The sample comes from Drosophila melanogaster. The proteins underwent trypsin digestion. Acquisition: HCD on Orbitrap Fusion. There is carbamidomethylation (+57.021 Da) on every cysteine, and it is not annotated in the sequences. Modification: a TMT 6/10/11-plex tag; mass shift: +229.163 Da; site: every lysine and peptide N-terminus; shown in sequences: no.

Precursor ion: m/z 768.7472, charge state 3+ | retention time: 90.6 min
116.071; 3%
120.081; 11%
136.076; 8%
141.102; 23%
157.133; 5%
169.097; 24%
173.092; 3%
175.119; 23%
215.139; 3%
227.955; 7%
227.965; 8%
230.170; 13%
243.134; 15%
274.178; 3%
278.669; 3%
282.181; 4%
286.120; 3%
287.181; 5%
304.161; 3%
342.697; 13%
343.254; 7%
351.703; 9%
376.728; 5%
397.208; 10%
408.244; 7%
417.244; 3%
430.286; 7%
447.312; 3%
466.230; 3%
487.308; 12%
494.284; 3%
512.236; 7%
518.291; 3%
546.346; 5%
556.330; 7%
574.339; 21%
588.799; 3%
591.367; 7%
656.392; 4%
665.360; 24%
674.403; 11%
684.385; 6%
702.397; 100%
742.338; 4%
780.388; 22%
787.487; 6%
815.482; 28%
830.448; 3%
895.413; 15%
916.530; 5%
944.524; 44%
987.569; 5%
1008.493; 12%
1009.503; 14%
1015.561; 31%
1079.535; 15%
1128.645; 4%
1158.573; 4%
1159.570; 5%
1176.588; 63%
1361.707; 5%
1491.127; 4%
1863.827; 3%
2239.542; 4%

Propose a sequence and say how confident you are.
LSGSQLEAIPALDDFTIER
Reliability: 99%

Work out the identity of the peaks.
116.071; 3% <?>
120.081; 11% <imm. F>
136.076; 8% <?>
141.102; 23% <int(PA-CO)>
157.133; 5% <?>
169.097; 24% <int(PA)>
173.092; 3% <?>
175.119; 23% <y1>
215.139; 3% <int(TI)>
227.955; 7% <?>
227.965; 8% <?>
230.170; 13% <cleaved tag>
243.134; 15% <int(LE)>
274.178; 3% <?>
278.669; 3% <?>
282.181; 4% <int(AIP)>
286.120; 3% <?>
287.181; 5% <?>
304.161; 3% <y2>
342.697; 13% <?>
343.254; 7% <b1>
351.703; 9% <?>
376.728; 5% <?>
397.208; 10% <int(PALD)>
408.244; 7% <?>
417.244; 3% <y3>
430.286; 7% <b2>
447.312; 3% <?>
466.230; 3% <?>
487.308; 12% <b3>
494.284; 3% <?>
512.236; 7% <int(PALDD)>
518.291; 3% <y4>
546.346; 5% <a4>
556.330; 7% <b4-H2O>
574.339; 21% <b4>
588.799; 3% <y10 2+>
591.367; 7% <?>
656.392; 4% <?>
665.360; 24% <y5>
674.403; 11% <a5>
684.385; 6% <b5-H2O>
702.397; 100% <b5>
742.338; 4% <?>
780.388; 22% <y6>
787.487; 6% <a6>
815.482; 28% <b6>
830.448; 3% <?>
895.413; 15% <y7>
916.530; 5% <a7>
944.524; 44% <b7>
987.569; 5% <a8>
1008.493; 12% <y8>
1009.503; 14% <y8 13C>
1015.561; 31% <b8>
1079.535; 15% <y9>
1128.645; 4% <b9>
1158.573; 4% <y10-H2O>
1159.570; 5% <y10-NH3>
1176.588; 63% <y10>
1361.707; 5% <?>
1491.127; 4% <?>
1863.827; 3% <?>
2239.542; 4% <?>

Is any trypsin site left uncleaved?
None.

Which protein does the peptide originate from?
Vitellogenin-1 (Yp1, P02843), residues 39 to 57.